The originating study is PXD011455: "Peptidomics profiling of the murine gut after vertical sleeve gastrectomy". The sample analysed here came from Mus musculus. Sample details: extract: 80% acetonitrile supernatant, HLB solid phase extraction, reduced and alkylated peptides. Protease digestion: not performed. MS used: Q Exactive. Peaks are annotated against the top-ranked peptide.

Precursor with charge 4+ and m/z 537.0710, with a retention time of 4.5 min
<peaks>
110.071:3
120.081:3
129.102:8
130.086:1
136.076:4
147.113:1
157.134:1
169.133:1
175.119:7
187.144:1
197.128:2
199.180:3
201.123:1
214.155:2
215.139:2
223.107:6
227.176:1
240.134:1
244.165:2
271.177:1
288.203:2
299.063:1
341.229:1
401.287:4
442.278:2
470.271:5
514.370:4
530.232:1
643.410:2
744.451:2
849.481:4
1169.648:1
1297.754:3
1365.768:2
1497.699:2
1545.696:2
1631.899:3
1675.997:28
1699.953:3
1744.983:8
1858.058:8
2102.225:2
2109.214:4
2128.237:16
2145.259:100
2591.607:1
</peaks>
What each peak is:
  136.076 immonium Y
  157.134 a2
  175.119 y1
  271.177 y2-NH3
  288.203 y2
  341.229 b3
  401.287 y3
  442.278 a4
  470.271 b4
  514.370 y4
  643.410 y5
  1169.648 b9-NH3
  1297.754 b10-NH3
  1631.899 b13
  1675.997 y13
  1744.983 b14
  1858.058 b15
  2145.259 precursor
Interpretation: ALREIRRYQKSTELLIR (confidence 99%)
Modified residues: none; Molecular formula: C94H165N31O26; Intensity explained: 70%; Backbone bonds with an ion: 7 of 16; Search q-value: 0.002; Stretches of unproven order: A1-R3, I5-T12